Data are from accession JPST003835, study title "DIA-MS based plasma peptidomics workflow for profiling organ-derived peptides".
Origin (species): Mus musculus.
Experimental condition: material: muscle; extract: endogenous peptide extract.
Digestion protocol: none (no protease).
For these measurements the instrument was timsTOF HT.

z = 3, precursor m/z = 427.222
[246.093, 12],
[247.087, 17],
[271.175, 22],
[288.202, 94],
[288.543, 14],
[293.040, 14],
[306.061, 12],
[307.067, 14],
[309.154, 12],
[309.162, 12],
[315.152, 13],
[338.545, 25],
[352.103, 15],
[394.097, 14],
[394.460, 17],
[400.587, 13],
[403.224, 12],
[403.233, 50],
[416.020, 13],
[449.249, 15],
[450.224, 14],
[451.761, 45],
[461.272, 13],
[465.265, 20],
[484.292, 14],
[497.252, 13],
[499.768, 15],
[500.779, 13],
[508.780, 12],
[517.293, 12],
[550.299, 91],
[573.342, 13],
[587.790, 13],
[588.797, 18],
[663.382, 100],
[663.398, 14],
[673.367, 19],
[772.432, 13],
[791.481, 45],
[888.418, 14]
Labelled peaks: 246.093 is int. MN, 271.175 is y(2)-17, 288.202 is y(2), 403.233 is y(3), 451.761 is y(7)-17^2, 508.780 is y(8)-17^2, 517.293 is y(8)^2, 550.299 is y(4), 663.382 is y(5), 791.481 is y(6)
Proposed peptide: DMNQKLFDLR - confident
Modifications: none | Calculated mass: 1278.6391 Da | Backbone bonds with an ion: 6 of 9 | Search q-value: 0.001 | Protein: Troponin I, fast skeletal muscle (Tnni2, P13412) | Position in protein: 95-104 | Taxon: Mus musculus | Observed mass: 1278.644 Da | Order taken from the database: D1-M2, N3-Q4, L9-R10